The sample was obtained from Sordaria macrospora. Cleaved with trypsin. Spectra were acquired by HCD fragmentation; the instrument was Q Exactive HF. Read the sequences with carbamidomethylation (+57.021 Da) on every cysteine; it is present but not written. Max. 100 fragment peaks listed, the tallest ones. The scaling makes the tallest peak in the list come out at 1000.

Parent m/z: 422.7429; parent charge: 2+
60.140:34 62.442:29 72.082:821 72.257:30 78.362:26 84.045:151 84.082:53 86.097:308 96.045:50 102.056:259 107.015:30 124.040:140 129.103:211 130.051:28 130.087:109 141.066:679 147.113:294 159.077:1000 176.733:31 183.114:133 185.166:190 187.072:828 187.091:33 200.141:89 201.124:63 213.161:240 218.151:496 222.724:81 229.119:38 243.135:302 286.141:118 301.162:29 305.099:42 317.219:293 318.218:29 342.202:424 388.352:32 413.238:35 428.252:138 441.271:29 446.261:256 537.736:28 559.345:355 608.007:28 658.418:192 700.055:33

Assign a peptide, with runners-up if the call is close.
GEVLEVAK - 0.99

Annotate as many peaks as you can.
147.113,y1
218.151,y2
317.219,y3
446.261,y4
559.345,y5
658.418,y6
187.072,b2
286.141,b3
129.103,y1-H2O
130.087,y1-NH3
200.141,y2-H2O
201.124,y2-NH3
428.252,y4-H2O
159.077,a2
185.166,internal VL-CO
213.161,internal VL
229.119,internal EV
243.135,internal LE
342.202,internal EVL
413.238,internal LEVA
441.271,internal VLEV
72.082,V immonium
84.045,E-H2O immonium
84.082,K-NH3 immonium
86.097,L/I immonium
102.056,E immonium

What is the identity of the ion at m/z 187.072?
m/z 187.072 = b2; the first 2 residues (GE), charge 1+.

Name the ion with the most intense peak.
m/z 159.077: a2, the first 2 residues (GE), charge 1+, minus CO.